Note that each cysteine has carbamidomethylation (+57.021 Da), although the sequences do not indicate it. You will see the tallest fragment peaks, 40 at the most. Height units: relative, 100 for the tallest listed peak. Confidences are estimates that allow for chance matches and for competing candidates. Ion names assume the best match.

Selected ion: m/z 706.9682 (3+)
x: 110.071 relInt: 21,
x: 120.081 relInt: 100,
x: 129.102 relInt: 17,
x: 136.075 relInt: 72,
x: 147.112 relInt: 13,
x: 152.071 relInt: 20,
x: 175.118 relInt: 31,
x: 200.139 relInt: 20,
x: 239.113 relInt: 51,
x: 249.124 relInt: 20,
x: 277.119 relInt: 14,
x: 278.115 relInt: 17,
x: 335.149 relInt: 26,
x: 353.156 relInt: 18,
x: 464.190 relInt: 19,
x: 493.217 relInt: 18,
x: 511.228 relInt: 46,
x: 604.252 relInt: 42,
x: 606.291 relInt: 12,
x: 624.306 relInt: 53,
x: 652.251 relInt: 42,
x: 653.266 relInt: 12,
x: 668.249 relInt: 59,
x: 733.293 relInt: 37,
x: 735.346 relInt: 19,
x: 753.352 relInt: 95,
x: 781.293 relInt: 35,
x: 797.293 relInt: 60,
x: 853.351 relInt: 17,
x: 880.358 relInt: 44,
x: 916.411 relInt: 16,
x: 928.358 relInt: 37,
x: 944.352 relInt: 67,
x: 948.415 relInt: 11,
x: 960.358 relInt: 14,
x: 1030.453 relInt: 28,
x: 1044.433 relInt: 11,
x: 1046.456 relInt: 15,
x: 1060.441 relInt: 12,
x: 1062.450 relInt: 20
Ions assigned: nothing assigned
Leading candidate: no reliable match

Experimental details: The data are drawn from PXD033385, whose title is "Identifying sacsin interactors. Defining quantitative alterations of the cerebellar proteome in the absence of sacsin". The study's record names Homo sapiens and Mus musculus. Recorded for this sample: strain: C57BL/6; material: cerebellum; genotype: Sacs knockout; extract: whole tissue lysate (8 M urea); method: Orbitrap Exploris 480. Digestion: trypsin. Fragmented by HCD.